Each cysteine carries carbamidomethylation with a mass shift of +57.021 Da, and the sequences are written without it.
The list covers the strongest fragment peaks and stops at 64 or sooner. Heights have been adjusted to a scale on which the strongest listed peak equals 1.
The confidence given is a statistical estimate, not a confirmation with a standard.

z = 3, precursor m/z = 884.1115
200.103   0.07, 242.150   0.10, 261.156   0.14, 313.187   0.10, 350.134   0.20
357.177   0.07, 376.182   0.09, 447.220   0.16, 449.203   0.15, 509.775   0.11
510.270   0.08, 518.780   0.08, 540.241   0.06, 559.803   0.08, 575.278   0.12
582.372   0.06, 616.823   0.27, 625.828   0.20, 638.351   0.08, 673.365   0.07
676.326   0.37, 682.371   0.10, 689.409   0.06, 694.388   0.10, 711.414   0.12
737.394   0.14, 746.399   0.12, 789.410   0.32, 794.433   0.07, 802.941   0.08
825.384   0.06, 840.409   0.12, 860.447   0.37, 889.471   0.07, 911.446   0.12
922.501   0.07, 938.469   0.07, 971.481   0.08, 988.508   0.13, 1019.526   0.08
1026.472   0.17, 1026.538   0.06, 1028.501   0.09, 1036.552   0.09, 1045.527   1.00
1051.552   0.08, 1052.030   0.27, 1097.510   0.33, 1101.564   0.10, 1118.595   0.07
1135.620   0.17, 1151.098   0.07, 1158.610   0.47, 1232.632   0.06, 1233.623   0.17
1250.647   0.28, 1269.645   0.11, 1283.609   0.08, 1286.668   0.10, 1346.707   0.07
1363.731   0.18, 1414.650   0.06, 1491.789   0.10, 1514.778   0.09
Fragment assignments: 638.351 -> y5 | 840.409 -> y7 | 911.446 -> y8 | 1026.472 -> y9 | 1097.510 -> y10 | 1414.650 -> y13 | 1052.030 -> y19²⁺ | 1101.564 -> y20²⁺ | 1151.098 -> y21²⁺ | 1232.632 -> y22²⁺ | 350.134 -> b3 | 449.203 -> b4 | 1026.538 -> b9 | 447.220 -> y8-H2O²⁺ | 242.150 -> int. AVA | 357.177 -> int. AVAD | 689.409 -> int. PRPQPI
Leading candidate: GEYVVPRPQPIM(+15.99)AVADASDYSLQK 0.90
Modified residues: oxidation on M12; Elemental formula: C117H184N30O38S; Monoisotopic mass: 2649.3109 Da; Precursor mass error: +0.7 ppm; Matched intensity: 24%; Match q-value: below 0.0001; Neutral mass: 2649.313 Da
Probably co-isolated: QALLREPNNVDLQLGQALTQADGGK [z=3] - 200.103 -> b2 | 261.156 -> y3 | 313.187 -> b3 | 376.182 -> y4 | 575.278 -> y6 | 582.372 -> b5 | 676.326 -> y7 | 711.414 -> b6 | 789.410 -> y8 | 860.447 -> y9 | 988.508 -> y10 | 1036.552 -> b9 | 1045.527 -> y11 | 1135.620 -> b10 | 1158.610 -> y12 | 1250.647 -> b11 | 1286.668 -> y13 | 1363.731 -> b12 | 1491.789 -> b13 | 1514.778 -> y15

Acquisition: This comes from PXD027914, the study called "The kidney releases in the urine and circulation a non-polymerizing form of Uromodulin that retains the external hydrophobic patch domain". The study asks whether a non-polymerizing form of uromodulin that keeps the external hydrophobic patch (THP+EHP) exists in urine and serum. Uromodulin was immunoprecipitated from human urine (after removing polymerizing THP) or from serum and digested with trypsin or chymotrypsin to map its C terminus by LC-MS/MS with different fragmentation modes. Experimental condition: organism: Homo sapiens; method: Orbitrap Fusion Lumos, trypsin digest, EThcD. The protein sample was treated with trypsin for digestion. The spectra were recorded with HCD fragmentation.